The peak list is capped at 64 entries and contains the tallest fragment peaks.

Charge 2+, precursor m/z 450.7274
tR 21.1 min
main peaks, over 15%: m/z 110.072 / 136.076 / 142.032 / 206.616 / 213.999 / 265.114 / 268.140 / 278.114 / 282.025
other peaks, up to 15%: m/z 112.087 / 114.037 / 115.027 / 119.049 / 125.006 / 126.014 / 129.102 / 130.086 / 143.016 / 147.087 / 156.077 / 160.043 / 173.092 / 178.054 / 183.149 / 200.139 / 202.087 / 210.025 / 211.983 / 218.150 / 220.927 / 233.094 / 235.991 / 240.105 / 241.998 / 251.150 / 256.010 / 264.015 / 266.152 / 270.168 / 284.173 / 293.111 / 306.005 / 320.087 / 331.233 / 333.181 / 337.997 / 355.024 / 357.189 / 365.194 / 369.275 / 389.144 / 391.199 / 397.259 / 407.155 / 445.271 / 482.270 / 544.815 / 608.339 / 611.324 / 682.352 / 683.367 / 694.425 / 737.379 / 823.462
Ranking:
1) YEYNIAK: 99%
Error: +1.5 ppm
Bond coverage: 5 of 6
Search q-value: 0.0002
Species: Pyrococcus furiosus
Observed mass: 899.440 Da
Residues the ladder does not order: A6-K7
Interpreted peaks:
- 218.150: y2 +AK
- 331.233: y3 +I
- 445.271: y4 +N
- 608.339: y5 +Y
- 737.379: y6 +E
- 293.111: b2 +YE
- 129.102: y1-H2O
- 130.086: y1-NH3
- 200.139: y2-H2O
- 265.114: a2
- 389.144: internal EYN-H2O
- 391.199: internal YNI
- 407.155: internal EYN
- 136.076: Imm-Y

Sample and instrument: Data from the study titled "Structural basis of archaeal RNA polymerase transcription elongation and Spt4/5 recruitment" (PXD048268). Species of origin: Pyrococcus furiosus. Sample conditions: strain: HisOnly; material: His-tag affinity eluate from cell lysate; genotype: plasmid expressing 6xHis-tag only; treatment: pulldown bait: His-tag only (control); time: 12 hours growth; medium: half-strength SME with yeast extract, peptone, pyruvate; setting: 95 °C, anaerobic. The sample was digested using trypsin. The spectra were recorded on Q Exactive HF.